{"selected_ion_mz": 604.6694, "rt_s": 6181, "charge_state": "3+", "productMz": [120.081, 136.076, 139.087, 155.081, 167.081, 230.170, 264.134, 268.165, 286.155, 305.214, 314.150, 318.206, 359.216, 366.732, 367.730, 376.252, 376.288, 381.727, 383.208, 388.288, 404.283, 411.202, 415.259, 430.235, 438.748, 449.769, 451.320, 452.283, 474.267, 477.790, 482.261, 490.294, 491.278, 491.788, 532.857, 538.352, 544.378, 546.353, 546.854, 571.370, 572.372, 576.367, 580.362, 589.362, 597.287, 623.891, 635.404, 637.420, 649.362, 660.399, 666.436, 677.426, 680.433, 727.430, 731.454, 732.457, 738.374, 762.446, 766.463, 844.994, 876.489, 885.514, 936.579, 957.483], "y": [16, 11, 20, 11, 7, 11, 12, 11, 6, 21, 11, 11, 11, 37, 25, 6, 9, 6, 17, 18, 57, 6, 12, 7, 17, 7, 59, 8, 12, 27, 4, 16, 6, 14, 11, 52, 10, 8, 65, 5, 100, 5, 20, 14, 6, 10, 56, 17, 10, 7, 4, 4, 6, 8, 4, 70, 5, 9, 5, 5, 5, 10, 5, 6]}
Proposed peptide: [TMTpro]-VPAPFS[Phospho]PPPSK[TMTpro]
Match probability: 99%
Lower-ranked matches: n/a
Mods: a TMTpro tag on the N-terminus, phosphorylation on S6 and a TMTpro tag on K11; Calculated mass: 1810.9880 Da; Error: -0.9 ppm; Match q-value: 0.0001; Organism: Mus musculus
Peak labels:
- 451.320: y1
- 538.352: y2
- 635.404: y3
- 318.206: y3++
- 732.457: y4
- 366.732: y4++
- 415.259: y5++
- 404.283: b1
- 572.372: b3
- 449.769: y6-H3PO4++
- 885.514: b6-H3PO4
- 376.288: a1
- 544.378: a3
- 120.081: imm F
- 305.214: cleaved tag

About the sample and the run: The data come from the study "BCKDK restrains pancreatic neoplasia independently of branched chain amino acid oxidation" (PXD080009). Origin (species): Mus musculus. Conditions of this sample: material: pancreas tissue; extract: phosphopeptide enrichment (Fe-NTA). Proteolysis was carried out with trypsin. Fragment spectra were generated by HCD and measured on Orbitrap Fusion Lumos.